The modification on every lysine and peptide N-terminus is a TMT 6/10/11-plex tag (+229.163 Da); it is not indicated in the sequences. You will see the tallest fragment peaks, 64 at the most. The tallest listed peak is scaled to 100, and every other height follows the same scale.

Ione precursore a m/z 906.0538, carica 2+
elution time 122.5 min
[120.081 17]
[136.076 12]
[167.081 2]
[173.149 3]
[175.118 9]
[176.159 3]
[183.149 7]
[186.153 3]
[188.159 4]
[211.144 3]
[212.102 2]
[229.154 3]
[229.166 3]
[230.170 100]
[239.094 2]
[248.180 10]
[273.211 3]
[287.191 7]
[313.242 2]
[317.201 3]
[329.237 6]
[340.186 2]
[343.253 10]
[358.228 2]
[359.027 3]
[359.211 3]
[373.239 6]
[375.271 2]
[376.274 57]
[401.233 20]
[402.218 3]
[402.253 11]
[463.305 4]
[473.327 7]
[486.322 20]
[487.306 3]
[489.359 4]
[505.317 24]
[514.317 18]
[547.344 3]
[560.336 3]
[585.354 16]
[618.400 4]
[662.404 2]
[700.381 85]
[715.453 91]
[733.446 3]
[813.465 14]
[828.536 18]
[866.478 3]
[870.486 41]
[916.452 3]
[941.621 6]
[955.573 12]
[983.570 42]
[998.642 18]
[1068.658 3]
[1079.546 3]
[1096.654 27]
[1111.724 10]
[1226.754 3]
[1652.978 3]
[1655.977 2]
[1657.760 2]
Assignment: GNLADLGLLPIEK - confident, 99%
Mods: only the fixed ones | Precursor error: -2.2 ppm | Protein match: RE07815p (Ugt317A1, Q9W228) | Taxon: Drosophila melanogaster | Order not shown by the fragments: none
Assignments: {"376.274": "y1", "505.317": "y2", "618.400": "y3", "715.453": "y4", "828.536": "y5", "941.621": "y6", "998.642": "y7", "1111.724": "y8", "1226.754": "y9", "287.191": "b1", "401.233": "b2", "514.317": "b3", "585.354": "b4", "700.381": "b5", "813.465": "b6", "870.486": "b7", "983.570": "b8", "1096.654": "b9", "487.306": "y2-H2O", "373.239": "a2", "486.322": "a3", "955.573": "a8", "1068.658": "a9", "183.149": "int(LP-CO)", "211.144": "int(LP)", "340.186": "int(PIE)", "230.170": "intact tag"}

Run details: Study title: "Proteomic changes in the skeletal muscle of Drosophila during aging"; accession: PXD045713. The biological material was derived from Drosophila melanogaster. Recorded for this sample: run type: fraction series; strain: w1118; material: thorax (skeletal muscle), male; mixed conditions: age 1 week and 8 weeks; fraction: 1. The protein sample was treated with trypsin for digestion. The peptide ions were fragmented by HCD; the mass spectrometer was Orbitrap Fusion.